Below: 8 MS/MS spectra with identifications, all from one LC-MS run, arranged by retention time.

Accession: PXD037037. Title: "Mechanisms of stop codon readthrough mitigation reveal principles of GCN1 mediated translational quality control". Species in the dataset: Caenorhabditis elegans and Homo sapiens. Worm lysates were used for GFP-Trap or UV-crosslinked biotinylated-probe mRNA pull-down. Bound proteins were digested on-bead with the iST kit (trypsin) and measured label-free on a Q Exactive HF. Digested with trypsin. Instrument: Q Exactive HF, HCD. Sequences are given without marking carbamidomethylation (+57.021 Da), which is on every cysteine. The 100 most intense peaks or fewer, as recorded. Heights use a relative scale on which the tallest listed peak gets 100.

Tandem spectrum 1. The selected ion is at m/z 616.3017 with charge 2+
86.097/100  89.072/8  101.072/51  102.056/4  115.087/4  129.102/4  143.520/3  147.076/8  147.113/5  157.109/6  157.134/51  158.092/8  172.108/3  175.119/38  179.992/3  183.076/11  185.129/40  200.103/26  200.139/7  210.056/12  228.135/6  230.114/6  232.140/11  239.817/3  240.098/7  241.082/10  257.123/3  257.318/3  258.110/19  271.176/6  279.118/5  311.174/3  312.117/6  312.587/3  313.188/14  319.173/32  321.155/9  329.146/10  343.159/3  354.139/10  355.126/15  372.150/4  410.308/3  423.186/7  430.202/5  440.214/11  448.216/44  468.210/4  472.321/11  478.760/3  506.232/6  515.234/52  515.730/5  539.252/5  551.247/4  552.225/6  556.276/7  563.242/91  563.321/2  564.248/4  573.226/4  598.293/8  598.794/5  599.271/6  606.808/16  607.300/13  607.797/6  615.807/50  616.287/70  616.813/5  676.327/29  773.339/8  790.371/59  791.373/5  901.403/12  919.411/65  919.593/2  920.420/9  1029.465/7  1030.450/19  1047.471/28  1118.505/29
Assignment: IAQENIDESGR
Match probability: 0.99
Formula: C49H82N16O21 | Calculated mass: 1230.5840 Da | Mass error: +3.9 ppm | Backbone bonds with an ion: 10 of 10 | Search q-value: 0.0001 | Residues whose order the peaks leave open: none
Ion assignments:
| m/z | ion |
|---|---|
| 86.097 | imm L/I |
| 101.072 | imm Q |
| 102.056 | imm E |
| 157.109 | y1-H2O |
| 157.134 | a2 |
| 158.092 | y1-NH3 |
| 172.108 | int AQ-CO |
| 175.119 | y1 |
| 185.129 | b2 |
| 200.103 | int AQ |
| 200.139 | int NI-CO |
| 228.135 | int NI |
| 230.114 | int QE-CO |
| 232.140 | y2 |
| 240.098 | int QE-H2O |
| 258.110 | int QE |
| 313.188 | b3 |
| 319.173 | y3 |
| 329.146 | int AQE |
| 343.159 | int NID |
| 354.139 | int QEN-H2O |
| 372.150 | int QEN |
| 430.202 | y4-H2O |
| 448.216 | y4 |
| 515.234 | y9-H2O^2 |
| 515.730 | y9-H2O^2+i |
| 539.252 | b5-NH3 |
| 551.247 | y10-NH3^2 |
| 556.276 | b5 |
| 563.242 | y5 |
| 564.248 | y5+i |
| 607.300 | parent-H2O^2 |
| 607.797 | parent-H2O^2+i |
| 676.327 | y6 |
| 773.339 | y7-NH3 |
| 790.371 | y7 |
| 791.373 | y7+i |
| 901.403 | y8-H2O |
| 919.411 | y8 |
| 920.420 | y8+i |
| 1029.465 | y9-H2O |
| 1030.450 | y9-NH3 |
| 1047.471 | y9 |
| 1118.505 | y10 |

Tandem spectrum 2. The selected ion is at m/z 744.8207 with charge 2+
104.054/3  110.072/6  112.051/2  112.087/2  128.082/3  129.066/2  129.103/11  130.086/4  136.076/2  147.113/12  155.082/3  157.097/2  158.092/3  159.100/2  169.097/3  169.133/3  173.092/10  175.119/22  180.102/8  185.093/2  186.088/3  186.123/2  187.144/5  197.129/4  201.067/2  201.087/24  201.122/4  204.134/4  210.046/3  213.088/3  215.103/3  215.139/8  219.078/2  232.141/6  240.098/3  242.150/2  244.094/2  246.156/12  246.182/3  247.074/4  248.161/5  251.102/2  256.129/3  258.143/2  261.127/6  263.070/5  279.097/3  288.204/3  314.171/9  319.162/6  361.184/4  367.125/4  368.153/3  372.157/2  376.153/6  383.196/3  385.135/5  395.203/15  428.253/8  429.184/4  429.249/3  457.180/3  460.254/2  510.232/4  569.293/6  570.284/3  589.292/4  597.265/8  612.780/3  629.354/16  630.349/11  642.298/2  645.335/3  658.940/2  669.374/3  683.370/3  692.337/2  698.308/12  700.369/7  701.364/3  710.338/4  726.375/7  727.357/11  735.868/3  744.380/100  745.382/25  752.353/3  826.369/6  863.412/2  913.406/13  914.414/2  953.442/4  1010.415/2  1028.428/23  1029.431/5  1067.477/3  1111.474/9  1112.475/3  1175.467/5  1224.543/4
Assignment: AELM(ox)DSQTSDYGR
Match probability: 0.99
Formula: C59H93N17O26S | Calculated mass: 1487.6198 Da | Mass error: +4.7 ppm | Backbone bonds with an ion: 11 of 12 | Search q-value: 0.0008 | Residues whose order the peaks leave open: A1-E2
Ion assignments:
| m/z | ion |
|---|---|
| 104.054 | imm M |
| 112.087 | imm R-NH3 |
| 136.076 | imm Y |
| 158.092 | y1-NH3 |
| 173.092 | a2 |
| 175.119 | y1 |
| 201.087 | b2 |
| 232.141 | y2 |
| 314.171 | b3 |
| 376.153 | int LM(ox)D |
| 395.203 | y3 |
| 510.232 | y4 |
| 597.265 | y5 |
| 698.308 | y6 |
| 826.369 | y7 |
| 913.406 | y8 |
| 914.414 | y8+i |
| 1010.415 | y9-H2O |
| 1028.428 | y9 |
| 1029.431 | y9+i |
| 1175.467 | y10 |
| 1224.543 | y11-CH4SO |

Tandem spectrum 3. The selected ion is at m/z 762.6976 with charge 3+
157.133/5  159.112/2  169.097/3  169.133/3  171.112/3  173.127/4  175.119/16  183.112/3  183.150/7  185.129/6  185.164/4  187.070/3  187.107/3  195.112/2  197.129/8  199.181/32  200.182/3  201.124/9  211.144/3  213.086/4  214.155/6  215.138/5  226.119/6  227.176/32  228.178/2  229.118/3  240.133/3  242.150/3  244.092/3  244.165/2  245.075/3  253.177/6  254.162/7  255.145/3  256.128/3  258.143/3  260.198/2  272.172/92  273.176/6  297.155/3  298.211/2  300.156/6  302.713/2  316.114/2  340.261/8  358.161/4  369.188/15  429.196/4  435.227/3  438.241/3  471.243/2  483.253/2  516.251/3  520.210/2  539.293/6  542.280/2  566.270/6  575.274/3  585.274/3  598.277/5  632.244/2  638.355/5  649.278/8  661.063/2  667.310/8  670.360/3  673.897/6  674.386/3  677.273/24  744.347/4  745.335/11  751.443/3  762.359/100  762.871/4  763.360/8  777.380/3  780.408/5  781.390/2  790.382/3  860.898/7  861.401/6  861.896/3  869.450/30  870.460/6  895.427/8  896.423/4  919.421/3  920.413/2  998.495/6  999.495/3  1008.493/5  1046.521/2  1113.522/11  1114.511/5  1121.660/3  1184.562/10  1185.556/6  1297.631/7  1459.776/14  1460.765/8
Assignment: KPGM(ox)GFGVEETELDLTYNNR
Match probability: 0.90
Formula: C98H152N26O35S | Calculated mass: 2285.0634 Da | Mass error: +3.3 ppm | Backbone bonds with an ion: 9 of 19 | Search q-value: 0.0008 | Residues whose order the peaks leave open: K1-V8, E10-T11, Y17-N19
Ion assignments:
| m/z | ion |
|---|---|
| 175.119 | y1 |
| 566.270 | y4 |
| 575.274 | b11^2 |
| 667.310 | y5 |
| 745.335 | b14-NH3^2 |
| 780.408 | y6 |
| 790.382 | b8 |
| 860.898 | b16^2 |
| 861.401 | b16^2+i |
| 861.896 | b16^2+2i |
| 895.427 | y7 |
| 896.423 | y7+i |
| 919.421 | b9 |
| 920.413 | y16-NH3^2 |
| 1008.493 | y8 |

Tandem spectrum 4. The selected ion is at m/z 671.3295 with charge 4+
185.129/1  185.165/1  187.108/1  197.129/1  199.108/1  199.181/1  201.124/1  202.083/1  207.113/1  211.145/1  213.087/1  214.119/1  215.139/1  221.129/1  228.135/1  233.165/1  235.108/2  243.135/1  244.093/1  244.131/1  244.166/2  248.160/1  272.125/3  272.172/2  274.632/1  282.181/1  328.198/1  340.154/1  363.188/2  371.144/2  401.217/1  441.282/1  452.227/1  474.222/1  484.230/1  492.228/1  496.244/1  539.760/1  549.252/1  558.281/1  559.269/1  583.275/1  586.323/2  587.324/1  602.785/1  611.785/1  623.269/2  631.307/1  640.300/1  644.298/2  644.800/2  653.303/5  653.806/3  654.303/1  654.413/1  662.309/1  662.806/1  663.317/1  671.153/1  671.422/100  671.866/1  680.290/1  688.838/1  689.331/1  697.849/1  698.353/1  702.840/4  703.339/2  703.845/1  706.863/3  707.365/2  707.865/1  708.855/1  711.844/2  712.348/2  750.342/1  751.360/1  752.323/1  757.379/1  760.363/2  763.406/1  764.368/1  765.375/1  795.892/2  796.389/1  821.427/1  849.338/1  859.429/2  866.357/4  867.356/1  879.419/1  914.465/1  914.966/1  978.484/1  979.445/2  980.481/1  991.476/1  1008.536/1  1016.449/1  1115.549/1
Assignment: NSLHMGTIHSGSTVPAILNEMETDK
Match probability: 0.99
Formula: C112H184N32O40S2 | Calculated mass: 2681.2789 Da | Mass error: +3.7 ppm | Backbone bonds with an ion: 16 of 24 | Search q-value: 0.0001 | Residues whose order the peaks leave open: N1-S2, L3-H4, G6-H9, G11-S12, T23-K25
Ion assignments:
| m/z | ion |
|---|---|
| 202.083 | b2 |
| 244.131 | y2-H2O |
| 282.181 | int PAI |
| 363.188 | y3 |
| 452.227 | b4 |
| 474.222 | y4-H2O |
| 492.228 | y4 |
| 496.244 | b9^2 |
| 539.760 | b10^2 |
| 559.269 | b11-H2O^2 |
| 583.275 | b5 |
| 602.785 | b12-H2O^2 |
| 611.785 | b12^2 |
| 623.269 | y5 |
| 653.303 | b13-H2O^2 |
| 653.806 | b13-H2O^2+i |
| 654.303 | b13-H2O^2+2i |
| 662.309 | b13^2 |
| 662.806 | b13^2+i |
| 702.840 | b14-H2O^2 |
| 703.339 | b14-H2O^2+i |
| 703.845 | b14-H2O^2+2i |
| 711.844 | b14^2 |
| 712.348 | b14^2+i |
| 751.360 | b15-H2O^2 |
| 752.323 | y6 |
| 760.363 | b15^2 |
| 795.892 | b16^2 |
| 796.389 | b16^2+i |
| 849.338 | y7-NH3 |
| 866.357 | y7 |
| 867.356 | y7+i |
| 979.445 | y8 |
| 991.476 | b9 |

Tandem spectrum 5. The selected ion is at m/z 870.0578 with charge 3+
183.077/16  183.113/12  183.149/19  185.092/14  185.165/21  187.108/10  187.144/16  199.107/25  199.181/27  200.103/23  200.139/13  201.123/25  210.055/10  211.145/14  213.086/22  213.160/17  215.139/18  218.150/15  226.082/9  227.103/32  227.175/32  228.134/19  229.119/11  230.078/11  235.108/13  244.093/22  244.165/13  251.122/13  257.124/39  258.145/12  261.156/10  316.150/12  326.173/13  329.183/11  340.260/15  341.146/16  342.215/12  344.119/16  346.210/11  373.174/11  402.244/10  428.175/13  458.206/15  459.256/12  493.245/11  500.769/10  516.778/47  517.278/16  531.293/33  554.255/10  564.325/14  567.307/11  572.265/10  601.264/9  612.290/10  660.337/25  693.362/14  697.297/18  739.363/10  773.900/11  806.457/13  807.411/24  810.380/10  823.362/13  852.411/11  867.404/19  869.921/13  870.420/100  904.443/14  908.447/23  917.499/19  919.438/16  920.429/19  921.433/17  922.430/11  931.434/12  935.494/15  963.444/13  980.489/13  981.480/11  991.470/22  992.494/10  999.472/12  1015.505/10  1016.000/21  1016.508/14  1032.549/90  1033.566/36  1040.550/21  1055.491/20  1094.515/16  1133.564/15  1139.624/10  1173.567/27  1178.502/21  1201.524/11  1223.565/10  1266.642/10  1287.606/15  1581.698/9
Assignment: AQGLSDLYDPENSYM(ox)TFEGQQAK
Match probability: 0.99
Formula: C112H166N28O42S | Calculated mass: 2607.1435 Da | Mass error: +3.1 ppm | Backbone bonds with an ion: 11 of 22 | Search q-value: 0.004 | Residues whose order the peaks leave open: A1-Q2, L4-D6, L7-D9, P10-Y14, G19-Q20, A22-K23
Ion assignments:
| m/z | ion |
|---|---|
| 183.077 | b2-NH3 |
| 200.103 | b2 |
| 200.139 | y2-H2O |
| 201.123 | y2-NH3 |
| 218.150 | y2 |
| 257.124 | b3 |
| 258.145 | int GLS |
| 316.150 | int LSD |
| 329.183 | y3-NH3 |
| 341.146 | int PEN |
| 346.210 | y3 |
| 373.174 | int GLSD |
| 428.175 | int PENS |
| 531.293 | y5 |
| 554.255 | b6-H2O |
| 572.265 | b6 |
| 601.264 | y10-NH3^2 |
| 660.337 | y6 |
| 807.411 | y7 |
| 823.362 | y14^2 |
| 908.447 | y8 |
| 963.444 | b9 |
| 1055.491 | y9 |
| 1201.524 | y10-NH3 |

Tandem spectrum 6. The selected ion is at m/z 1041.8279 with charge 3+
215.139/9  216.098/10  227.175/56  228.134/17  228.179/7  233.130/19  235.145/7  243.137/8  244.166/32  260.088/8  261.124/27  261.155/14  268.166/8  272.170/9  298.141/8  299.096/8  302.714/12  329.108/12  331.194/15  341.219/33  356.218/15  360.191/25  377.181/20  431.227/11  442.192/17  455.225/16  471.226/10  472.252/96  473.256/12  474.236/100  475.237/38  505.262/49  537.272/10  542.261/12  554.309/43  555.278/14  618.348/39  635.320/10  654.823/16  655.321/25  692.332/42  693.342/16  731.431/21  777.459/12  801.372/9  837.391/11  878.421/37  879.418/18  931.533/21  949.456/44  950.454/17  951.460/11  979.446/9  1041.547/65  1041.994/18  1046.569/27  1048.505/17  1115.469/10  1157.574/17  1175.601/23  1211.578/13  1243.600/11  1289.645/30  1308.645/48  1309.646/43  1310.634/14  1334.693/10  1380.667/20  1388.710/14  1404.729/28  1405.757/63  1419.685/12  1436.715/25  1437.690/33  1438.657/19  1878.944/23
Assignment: LSDGSINNQSNLNDSQFNEDSLIISSSPK
Match probability: 0.90
Formula: C129H207N37O53 | Calculated mass: 3122.4640 Da | Mass error: -0.7 ppm | Backbone bonds with an ion: 12 of 28 | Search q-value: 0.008 | Residues whose order the peaks leave open: L1-N8, Q9-L12, N13-Q16, S21-L22, P28-K29
Ion assignments:
| m/z | ion |
|---|---|
| 244.166 | y2 |
| 260.088 | int SDG |
| 298.141 | b3-H2O |
| 331.194 | y3 |
| 442.192 | b5-H2O |
| 505.262 | y5 |
| 555.278 | b6-H2O |
| 618.348 | y6 |
| 731.431 | y7 |
| 801.372 | b8 |
| 931.533 | y9 |
| 1046.569 | y10 |
| 1175.601 | y11 |
| 1243.600 | b12 |
| 1289.645 | y12 |
| 1419.685 | y13-NH3 |
| 1436.715 | y13 |

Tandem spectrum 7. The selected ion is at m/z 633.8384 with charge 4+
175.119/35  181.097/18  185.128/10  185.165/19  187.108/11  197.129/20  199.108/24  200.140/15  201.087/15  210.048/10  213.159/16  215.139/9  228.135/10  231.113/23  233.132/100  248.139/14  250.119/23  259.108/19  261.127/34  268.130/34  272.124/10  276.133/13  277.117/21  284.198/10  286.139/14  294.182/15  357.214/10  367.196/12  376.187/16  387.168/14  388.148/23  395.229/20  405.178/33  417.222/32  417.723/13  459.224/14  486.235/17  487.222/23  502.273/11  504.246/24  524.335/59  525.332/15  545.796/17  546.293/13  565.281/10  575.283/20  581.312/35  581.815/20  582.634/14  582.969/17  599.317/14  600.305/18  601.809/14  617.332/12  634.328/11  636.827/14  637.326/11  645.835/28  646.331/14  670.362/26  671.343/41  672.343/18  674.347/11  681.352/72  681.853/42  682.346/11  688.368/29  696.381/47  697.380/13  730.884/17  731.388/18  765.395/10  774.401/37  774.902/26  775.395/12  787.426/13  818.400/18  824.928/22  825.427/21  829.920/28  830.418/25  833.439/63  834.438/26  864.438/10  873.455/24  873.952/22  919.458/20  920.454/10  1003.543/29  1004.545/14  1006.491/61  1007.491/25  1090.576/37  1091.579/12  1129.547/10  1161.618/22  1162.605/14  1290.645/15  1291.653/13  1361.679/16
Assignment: QFEVIAVPTSVAEASGIHGDHLVR
Match probability: 0.99
Formula: C112H178N32O35 | Calculated mass: 2531.3132 Da | Mass error: +4.4 ppm | Backbone bonds with an ion: 18 of 23 | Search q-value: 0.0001 | Residues whose order the peaks leave open: Q1-F2, G16-I17, G19-D20, H21-V23
Ion assignments:
| m/z | ion |
|---|---|
| 175.119 | y1 |
| 181.097 | int PT-H2O |
| 185.128 | int IA |
| 185.165 | int VI-CO |
| 187.108 | int SV |
| 197.129 | int VP |
| 199.108 | int PT |
| 201.087 | int AE |
| 213.159 | int VI |
| 248.139 | a2 |
| 259.108 | b2-NH3 |
| 268.130 | int PTS-H2O |
| 272.124 | int AEA |
| 276.133 | b2 |
| 277.117 | int FE |
| 284.198 | int VIA |
| 286.139 | int PTS |
| 376.187 | int FEV |
| 387.168 | b3-H2O |
| 388.148 | b3-NH3 |
| 405.178 | b3 |
| 417.222 | y7^2 |
| 417.723 | y7^2+i |
| 486.235 | b4-H2O |
| 487.222 | b4-NH3 |
| 502.273 | y9^2 |
| 504.246 | b4 |
| 524.335 | y4 |
| 545.796 | y10^2 |
| 546.293 | y10^2+i |
| 581.312 | y11^2 |
| 581.815 | y11^2+i |
| 582.634 | y17^3 |
| 582.969 | y17^3+i |
| 599.317 | b5-H2O |
| 600.305 | b5-NH3 |
| 617.332 | b5 |
| 636.827 | y12-H2O^2 |
| 637.326 | y12-H2O^2+i |
| 645.835 | y12^2 |
| 646.331 | y12^2+i |
| 670.362 | b6-H2O |
| 671.343 | b6-NH3 |
| 672.343 | b6-NH3+i |
| 681.352 | y13^2 |
| 681.853 | y13^2+i |
| 688.368 | b6 |
| 696.381 | y6 |
| 697.380 | y6+i |
| 730.884 | y14^2 |
| 731.388 | y14^2+i |
| 765.395 | y15-H2O^2 |
| 774.401 | y15^2 |
| 774.902 | y15^2+i |
| 787.426 | b7 |
| 824.928 | y16^2 |
| 825.427 | y16^2+i |
| 833.439 | y7 |
| 834.438 | y7+i |
| 864.438 | y17-H2O^2 |
| 873.455 | y17^2 |
| 873.952 | y17^2+i |
| 1003.543 | y9 |
| 1004.545 | y9+i |
| 1090.576 | y10 |
| 1091.579 | y10+i |
| 1161.618 | y11 |
| 1290.645 | y12 |
| 1291.653 | y12+i |
| 1361.679 | y13 |

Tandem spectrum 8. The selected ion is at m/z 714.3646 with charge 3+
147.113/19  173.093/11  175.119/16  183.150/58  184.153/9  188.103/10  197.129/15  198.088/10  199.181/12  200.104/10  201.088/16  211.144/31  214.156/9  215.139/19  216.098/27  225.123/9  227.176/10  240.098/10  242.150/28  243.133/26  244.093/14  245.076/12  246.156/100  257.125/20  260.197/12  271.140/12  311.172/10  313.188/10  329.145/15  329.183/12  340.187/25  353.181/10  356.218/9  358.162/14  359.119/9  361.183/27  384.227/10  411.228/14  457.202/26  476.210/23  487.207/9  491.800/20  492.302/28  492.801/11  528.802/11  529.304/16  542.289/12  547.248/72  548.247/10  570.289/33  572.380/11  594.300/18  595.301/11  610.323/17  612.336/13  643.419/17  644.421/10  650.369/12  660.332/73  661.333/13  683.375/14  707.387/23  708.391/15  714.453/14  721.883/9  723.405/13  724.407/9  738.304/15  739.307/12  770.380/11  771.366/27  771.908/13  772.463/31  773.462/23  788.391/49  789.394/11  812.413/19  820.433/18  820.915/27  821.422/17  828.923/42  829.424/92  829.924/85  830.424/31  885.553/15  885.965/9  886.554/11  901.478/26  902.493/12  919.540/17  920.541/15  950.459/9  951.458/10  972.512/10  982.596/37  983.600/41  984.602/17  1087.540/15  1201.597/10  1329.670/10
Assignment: AEQQIIELEDALQLADDAR
Match probability: 0.99
Formula: C90H149N25O35 | Calculated mass: 2140.0648 Da | Mass error: +3.3 ppm | Backbone bonds with an ion: 16 of 18 | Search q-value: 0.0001 | Residues whose order the peaks leave open: A1-E2, L8-E9
Ion assignments:
| m/z | ion |
|---|---|
| 173.093 | a2 |
| 175.119 | y1 |
| 201.088 | b2 |
| 246.156 | y2 |
| 313.188 | int ALQ |
| 329.145 | b3 |
| 356.218 | int IIE |
| 358.162 | int LED |
| 361.183 | y3 |
| 457.202 | b4 |
| 476.210 | y4 |
| 487.207 | int ELED |
| 547.248 | y5 |
| 548.247 | y5+i |
| 570.289 | b5 |
| 660.332 | y6 |
| 661.333 | y6+i |
| 683.375 | b6 |
| 770.380 | y7-H2O |
| 771.366 | y7-NH3 |
| 788.391 | y7 |
| 789.394 | y7+i |
| 812.413 | b7 |
| 901.478 | y8 |
| 972.512 | y9 |
| 1087.540 | y10 |
| 1329.670 | y12 |
Likely also present: NTIQHILVHIENEDIVPLEAAQLLK [z=4] - y1 147.113, b2 216.098, y2 260.197, b3 329.183, y5 572.380, b5 594.300, b6 707.387, y7 772.463, b8 919.540, y9 982.596